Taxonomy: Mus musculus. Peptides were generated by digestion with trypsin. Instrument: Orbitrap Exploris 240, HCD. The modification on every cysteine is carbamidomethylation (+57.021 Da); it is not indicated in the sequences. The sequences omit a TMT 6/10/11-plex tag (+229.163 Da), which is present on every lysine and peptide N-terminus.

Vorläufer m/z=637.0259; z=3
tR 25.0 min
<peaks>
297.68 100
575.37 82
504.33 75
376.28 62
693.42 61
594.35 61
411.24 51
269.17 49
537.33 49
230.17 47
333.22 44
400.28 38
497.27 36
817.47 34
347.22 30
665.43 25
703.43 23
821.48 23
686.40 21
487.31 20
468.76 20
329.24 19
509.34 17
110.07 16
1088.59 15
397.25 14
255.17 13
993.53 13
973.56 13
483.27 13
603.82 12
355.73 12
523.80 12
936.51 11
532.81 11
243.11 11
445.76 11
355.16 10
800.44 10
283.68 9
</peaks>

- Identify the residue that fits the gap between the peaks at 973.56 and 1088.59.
  Gap 115.03: asparagine (N) with deamidation, residue mass 115.03.

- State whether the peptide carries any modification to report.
  Yes. To report: deamidation on N7.

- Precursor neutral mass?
  By the relation M = (m/z − 1.00728) × 3, M is 1908.056 Da.

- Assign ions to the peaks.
  376.28 y1+, 504.33 y2+, 575.37 y3+, 703.43 y4+, 817.47 y5+, 973.56 y7+, 1088.59 y8+, 329.24 b1+, 400.28 b2+, 537.33 b3+, 269.17 b3++, 594.35 b4+, 297.68 b4++, 693.42 b5+, 347.22 b5++, 821.48 b6+, 411.24 b6++, 936.51 b7+, 468.76 b7++, 993.53 b8+, 497.27 b8++, 603.82 b10++, 487.31 y2-NH3+, 686.40 y4-NH3+, 800.44 y5-NH3+, 509.34 a3+, 665.43 a5+, 243.11 int(NQ), 110.07 immonium H, 230.17 tag ion

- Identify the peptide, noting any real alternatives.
  VAHGVQN[Deamidated]GVNQAQK
Confidence: secure
Also possible: none in contention

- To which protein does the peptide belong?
  Suprabasin (Sbsn, Q8CIT9), residues 493 to 506.

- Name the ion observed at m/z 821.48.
  The peak at m/z 821.48 is the ion b6+, which here means the first 6 residues (VAHGVQ), charge 1+.